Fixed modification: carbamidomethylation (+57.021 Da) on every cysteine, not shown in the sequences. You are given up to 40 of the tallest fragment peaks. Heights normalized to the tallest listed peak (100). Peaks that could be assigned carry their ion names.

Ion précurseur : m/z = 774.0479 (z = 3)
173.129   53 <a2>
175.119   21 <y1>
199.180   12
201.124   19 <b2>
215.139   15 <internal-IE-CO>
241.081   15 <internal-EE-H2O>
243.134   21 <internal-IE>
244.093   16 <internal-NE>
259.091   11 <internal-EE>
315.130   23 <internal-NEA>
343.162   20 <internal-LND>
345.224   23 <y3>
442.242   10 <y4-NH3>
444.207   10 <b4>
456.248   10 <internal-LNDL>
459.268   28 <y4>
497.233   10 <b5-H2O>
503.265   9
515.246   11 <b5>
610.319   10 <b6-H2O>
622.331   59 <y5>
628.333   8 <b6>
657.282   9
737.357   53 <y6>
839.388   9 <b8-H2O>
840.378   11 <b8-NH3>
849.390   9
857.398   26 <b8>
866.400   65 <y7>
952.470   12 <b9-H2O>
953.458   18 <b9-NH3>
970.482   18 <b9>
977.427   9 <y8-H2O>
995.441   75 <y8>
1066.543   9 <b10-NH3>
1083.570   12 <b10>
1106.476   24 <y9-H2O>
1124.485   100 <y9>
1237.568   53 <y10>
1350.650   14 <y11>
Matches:
  SINEALNDLLIEEEDYNGLR	confident
Modified residues: none
Explained intensity: 96%
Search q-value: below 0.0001
Source protein: Clathrin heavy chain (NEMVEDRAFT_v1g163153, A7RVC0)
Precursor neutral mass: 2319.122 Da
Order not fixed by the main ion series: S1-I2, N3-E4, N7-D8, G18-L19

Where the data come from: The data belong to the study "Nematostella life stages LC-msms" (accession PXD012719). Sample source (organism): Nematostella vectensis. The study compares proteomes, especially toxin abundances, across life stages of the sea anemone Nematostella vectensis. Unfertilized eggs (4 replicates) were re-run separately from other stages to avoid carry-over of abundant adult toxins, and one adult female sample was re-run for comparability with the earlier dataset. Protein digestion was performed with trypsin. How were the spectra acquired? On Q Exactive, using HCD.